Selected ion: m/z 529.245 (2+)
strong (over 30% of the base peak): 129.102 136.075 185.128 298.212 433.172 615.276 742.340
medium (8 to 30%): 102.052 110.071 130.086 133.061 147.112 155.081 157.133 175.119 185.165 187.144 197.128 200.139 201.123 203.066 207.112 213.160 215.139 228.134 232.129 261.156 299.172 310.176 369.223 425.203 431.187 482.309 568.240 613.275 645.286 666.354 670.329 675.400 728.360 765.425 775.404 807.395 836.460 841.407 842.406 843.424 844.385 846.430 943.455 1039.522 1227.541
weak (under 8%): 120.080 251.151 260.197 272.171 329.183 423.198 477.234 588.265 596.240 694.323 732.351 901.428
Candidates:
- SDLPGYDYK - very high, 99%
PTMs: none
Molecular formula: C48H68N10O17
Calculated monoisotopic mass: 1056.4764 Da
Explained intensity: 35%
Backbone bonds with an ion: 7 of 8
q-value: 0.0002
From protein: Uncharacterized protein (g.14301, A0A1B6F2U5)
Location: 23-31
Observed mass: 1056.475 Da
Stretches of unproven order: S1-D2
Peak labels: 742.340: y6+; 136.075: imm(Y); 129.102: y1-H2O+; 433.172: int PGYD; 615.276: b6-H2O+; 147.112: y1+; 310.176: y2+; 645.286: y5+; 203.066: b2+; 130.086: y1-NH3+; 425.203: y3+; 588.265: y4+

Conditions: Conditions of this sample: organism: Cuerna striata; material: spermatostyles (pooled from several males); extract: SDS-PAGE gel slice, in-gel tryptic digest; fraction: gel slice 2. The sample was digested using trypsin. The experiment used Orbitrap Fusion Lumos as its mass spectrometer.